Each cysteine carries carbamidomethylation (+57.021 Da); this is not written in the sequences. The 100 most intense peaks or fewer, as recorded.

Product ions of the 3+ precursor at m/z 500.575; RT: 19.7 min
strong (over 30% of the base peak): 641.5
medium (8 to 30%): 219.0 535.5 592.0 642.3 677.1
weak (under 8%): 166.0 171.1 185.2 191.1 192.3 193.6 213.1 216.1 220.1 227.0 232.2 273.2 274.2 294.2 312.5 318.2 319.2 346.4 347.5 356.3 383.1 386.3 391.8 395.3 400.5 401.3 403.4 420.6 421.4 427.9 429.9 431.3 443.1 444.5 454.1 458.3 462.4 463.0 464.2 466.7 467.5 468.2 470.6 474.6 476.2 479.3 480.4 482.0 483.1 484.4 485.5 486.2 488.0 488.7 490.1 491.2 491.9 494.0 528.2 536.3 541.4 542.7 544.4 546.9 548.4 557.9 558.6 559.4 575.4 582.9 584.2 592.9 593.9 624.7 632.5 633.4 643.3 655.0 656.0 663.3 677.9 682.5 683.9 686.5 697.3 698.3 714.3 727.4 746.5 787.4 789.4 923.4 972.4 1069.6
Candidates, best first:
1. FAVIYCGNHQYK, fairly high
Mods: only the fixed ones
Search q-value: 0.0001
Protein match: Large ribosomal subunit protein bL21m (Tb07.5F10.440, Q57UP4)
Protein's organism: Trypanosoma brucei
Residues whose order the peaks leave open: Y5-K12
Fragment annotation: 641.5 y10++; 592.0 y9++; 535.5 y8++; 677.1 y11++; 219.0 b2; 191.1 a2; 318.2 b3

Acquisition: Organism: Trypanosoma brucei brucei TREU927. Experimental condition: strain: TREU927; material: affinity-purified mitoribosomal small subunit assembly intermediate. Digestion: trypsin. Run on LTQ Orbitrap Elite. Low-resolution MS/MS; allow 0.5 m/z on fragment masses.